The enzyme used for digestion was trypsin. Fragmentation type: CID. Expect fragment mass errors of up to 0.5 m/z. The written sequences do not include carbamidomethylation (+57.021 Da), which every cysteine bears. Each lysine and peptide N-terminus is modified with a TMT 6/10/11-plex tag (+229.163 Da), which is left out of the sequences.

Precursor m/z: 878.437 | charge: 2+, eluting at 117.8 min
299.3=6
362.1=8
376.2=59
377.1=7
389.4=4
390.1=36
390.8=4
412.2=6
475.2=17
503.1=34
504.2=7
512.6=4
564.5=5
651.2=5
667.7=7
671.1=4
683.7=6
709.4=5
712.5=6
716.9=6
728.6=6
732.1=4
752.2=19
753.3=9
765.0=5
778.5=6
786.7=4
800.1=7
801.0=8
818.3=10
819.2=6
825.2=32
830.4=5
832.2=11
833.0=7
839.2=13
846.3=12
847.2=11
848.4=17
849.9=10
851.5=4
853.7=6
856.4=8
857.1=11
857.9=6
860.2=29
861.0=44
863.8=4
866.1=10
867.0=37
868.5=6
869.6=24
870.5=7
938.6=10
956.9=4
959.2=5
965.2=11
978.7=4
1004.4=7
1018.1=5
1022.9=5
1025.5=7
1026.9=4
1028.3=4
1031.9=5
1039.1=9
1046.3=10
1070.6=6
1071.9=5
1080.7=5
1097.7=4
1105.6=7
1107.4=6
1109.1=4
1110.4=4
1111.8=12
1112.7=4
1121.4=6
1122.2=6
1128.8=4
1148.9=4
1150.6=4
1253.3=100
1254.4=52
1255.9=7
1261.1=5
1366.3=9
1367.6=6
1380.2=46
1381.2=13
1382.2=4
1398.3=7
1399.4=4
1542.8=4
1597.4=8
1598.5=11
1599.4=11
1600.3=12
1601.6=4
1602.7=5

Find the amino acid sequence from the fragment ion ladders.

The precursor sits at m/z 878.437 with charge 2+, so the neutral mass is 1754.859 Da.

y series, reading in from the C-terminus, initial value water plus a proton (19.018):
y1 376.2: +357.2 = K(+229.16)
y3 651.2: +275.0 = a mass that would fit C(+57.02) + D, or F + Q, or M(+15.99) + Q
y4 752.2: +101.0 = T
y6 1025.5: +273.3 = a mass that would fit C(+57.02) + L/I, or S + W
y8 1253.3: +227.8 = a mass that would fit D + L/I, or E + V, or M + P, or N + N
Difference between MH+ and the last y ion: 502.6 = a mass that would fit C(+57.02) + L/I, or S + W, after taking off the terminal +229.16

The b ions, taken from the N-terminus, build up from a proton (1.007):
b1 390.1: +389.1 = C(+57.02) with the terminal +229.16
b2 503.1: +113.0 = L/I
b? 818.3: +315.2 = a mass that would fit E + W
b? 1004.4: +186.1 = W

Across the two ladders, b 818.3 to the complement of y 1025.5: 86.9 = S

That gives CL<227.8>SWT<275.0>K; these steps do not settle the rest. L is written for L/I.

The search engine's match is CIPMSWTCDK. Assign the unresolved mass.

227.8 = PM (calculated 228.093)
275.0 = C[+57.0215]D (calculated 275.058)
The peptide's calculated mass is 1754.856 Da.

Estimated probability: 98%
Annotated peaks: 362.1: a(1) | 376.2: y(1) | 377.1: y(1) isotope | 390.1: b(1) | 475.2: a(2) | 503.1: b(2) | 504.2: b(2) isotope | 651.2: y(3) | 683.7: y(9)++ | 752.2: y(4) | 753.3: y(4) isotope | 818.3: b(5) | 819.2: b(5) isotope | 869.6: precursor-H2O++ | 1004.4: b(6) | 1025.5: y(6) | 1253.3: y(8) | 1254.4: y(8) isotope